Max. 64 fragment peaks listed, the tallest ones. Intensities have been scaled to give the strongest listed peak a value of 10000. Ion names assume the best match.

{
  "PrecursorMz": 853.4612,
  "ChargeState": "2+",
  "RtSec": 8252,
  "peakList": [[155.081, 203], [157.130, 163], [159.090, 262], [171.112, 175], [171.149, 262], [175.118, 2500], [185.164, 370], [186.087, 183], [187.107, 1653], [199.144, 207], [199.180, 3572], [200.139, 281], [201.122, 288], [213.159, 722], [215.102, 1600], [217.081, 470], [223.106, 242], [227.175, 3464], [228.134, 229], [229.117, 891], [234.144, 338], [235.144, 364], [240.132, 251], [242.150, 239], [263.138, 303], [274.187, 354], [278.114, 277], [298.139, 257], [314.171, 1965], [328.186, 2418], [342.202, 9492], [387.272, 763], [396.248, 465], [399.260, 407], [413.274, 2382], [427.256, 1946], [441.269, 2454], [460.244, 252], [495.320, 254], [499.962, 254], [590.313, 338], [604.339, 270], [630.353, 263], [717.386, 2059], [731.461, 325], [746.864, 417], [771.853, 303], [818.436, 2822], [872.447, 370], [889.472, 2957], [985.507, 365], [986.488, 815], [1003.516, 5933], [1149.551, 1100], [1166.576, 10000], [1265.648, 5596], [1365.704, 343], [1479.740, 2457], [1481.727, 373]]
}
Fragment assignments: 175.118 -> y1 | 274.187 -> y2 | 387.272 -> y3 | 630.353 -> y5 | 717.386 -> y6 | 818.436 -> y7 | 889.472 -> y8 | 1003.516 -> y9 | 1166.576 -> y10 | 1265.648 -> y11 | 1479.740 -> y13 | 227.175 -> b2 | 342.202 -> b3 | 441.269 -> b4 | 872.447 -> y8-NH3 | 985.507 -> y9-H2O | 986.488 -> y9-NH3 | 1149.551 -> y10-NH3 | 199.180 -> a2 | 413.274 -> a4 | 171.149 -> int VV-CO | 185.164 -> int LV-CO | 186.087 -> int NA | 187.107 -> int DV-CO | 199.144 -> int VV | 201.122 -> int LD-CO | 213.159 -> int LV | 215.102 -> int DV | 229.117 -> int LD | 235.144 -> int VY-CO | 263.138 -> int VY | 278.114 -> int YN | 314.171 -> int DVV | 328.186 -> int LDV | 427.256 -> int LDVV
Top candidate: ILDVVYNATSNELVR [99%]
Modified residues: none; Elemental formula: C75H124N20O25; Theoretical neutral mass: 1704.9046 Da; Share of listed intensity explained: 91%; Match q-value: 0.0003; Neutral mass: 1704.908 Da

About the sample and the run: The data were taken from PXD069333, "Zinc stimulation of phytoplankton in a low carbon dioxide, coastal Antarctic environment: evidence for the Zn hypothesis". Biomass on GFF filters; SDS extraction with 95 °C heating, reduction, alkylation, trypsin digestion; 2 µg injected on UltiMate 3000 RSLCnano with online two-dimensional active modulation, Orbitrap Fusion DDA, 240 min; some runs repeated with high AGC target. The proteins were cleaved with trypsin. The measurements were made on Orbitrap Fusion.